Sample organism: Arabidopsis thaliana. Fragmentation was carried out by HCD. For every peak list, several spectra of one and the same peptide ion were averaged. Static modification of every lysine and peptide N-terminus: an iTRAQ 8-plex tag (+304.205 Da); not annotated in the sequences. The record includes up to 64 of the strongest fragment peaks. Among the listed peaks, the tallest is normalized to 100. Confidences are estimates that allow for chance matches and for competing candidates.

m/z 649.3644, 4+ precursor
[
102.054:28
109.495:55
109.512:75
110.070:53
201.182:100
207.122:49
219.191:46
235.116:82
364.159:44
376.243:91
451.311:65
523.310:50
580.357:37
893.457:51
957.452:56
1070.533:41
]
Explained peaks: y1 at 451.31 | y2 at 580.36 | b1 at 376.24 | b2 at 523.31 | b6 at 957.45 | b7 at 1070.53 | b6-CH4SO at 893.46 | int PH-CO at 207.12 | int PH at 235.12 | int PHE at 364.16 | Imm-E at 102.05 | Imm-H at 110.07
Likeliest peptide: AFM(+15.99)TADLPHELIELLEK
Assignment confidence: probable
PTMs: oxidation on M3; Calculated monoisotopic mass: 2593.4287 Da; Backbone bonds with an ion: 6 of 16; Order not shown by the fragments: M3-D6, P8-L15